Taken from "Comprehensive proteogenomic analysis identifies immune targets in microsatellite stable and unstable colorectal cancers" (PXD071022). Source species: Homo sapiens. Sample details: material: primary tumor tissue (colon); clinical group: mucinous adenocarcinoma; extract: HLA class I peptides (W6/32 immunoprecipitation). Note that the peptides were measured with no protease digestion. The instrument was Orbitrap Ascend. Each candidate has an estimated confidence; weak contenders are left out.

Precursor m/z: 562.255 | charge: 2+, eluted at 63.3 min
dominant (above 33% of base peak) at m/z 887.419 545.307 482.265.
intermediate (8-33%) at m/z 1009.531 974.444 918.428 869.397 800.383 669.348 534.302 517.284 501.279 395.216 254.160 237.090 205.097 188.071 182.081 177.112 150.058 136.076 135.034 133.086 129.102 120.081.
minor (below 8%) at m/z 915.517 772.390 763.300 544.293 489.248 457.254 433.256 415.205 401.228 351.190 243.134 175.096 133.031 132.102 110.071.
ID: RPFPGNMSSM
Confidence: 0.99
Alternative assignments: none in contention
Formula: C47H74N14O14S2 | Share of listed intensity explained: 29% | Bond coverage: 6 of 9 | Source protein: AT-rich interactive domain-containing protein 1B (ARID1B, Q8NFD5) | Organism: Homo sapiens | Residues the ladder does not order: R1-P2, P4-N6
Peak labels:
887.42  b8
669.35  b6
800.38  b7
974.44  b9
120.08  F immonium
254.16  b2
237.09  y2
150.06  y1
869.40  b8-H2O
401.23  b3
772.39  a7